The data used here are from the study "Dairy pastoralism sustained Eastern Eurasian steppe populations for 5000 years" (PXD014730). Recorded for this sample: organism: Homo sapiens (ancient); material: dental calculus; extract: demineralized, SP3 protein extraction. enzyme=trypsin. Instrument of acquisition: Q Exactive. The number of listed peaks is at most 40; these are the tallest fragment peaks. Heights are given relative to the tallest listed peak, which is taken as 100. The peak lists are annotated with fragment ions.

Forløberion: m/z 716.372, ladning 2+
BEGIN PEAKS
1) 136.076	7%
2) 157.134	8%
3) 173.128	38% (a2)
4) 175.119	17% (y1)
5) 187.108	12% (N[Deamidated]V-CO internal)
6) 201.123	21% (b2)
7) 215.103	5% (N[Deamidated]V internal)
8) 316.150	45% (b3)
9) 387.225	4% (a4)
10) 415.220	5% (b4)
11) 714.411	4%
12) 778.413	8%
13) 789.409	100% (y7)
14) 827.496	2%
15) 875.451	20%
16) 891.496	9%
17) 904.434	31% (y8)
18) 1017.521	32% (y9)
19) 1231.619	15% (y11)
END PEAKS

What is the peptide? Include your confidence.
1. SIN[Deamidated]VLDPTSELSR	confident

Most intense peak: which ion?
mz=789.409; ion=y7; description=the last 7 residues (PTSELSR), charge 1+

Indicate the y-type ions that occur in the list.
y1, y7, y8, y9 and y11.

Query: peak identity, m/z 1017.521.
What appears at m/z 1017.521 is y9, namely the last 9 residues (LDPTSELSR), charge 1+.

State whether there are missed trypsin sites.
Missed sites: 0.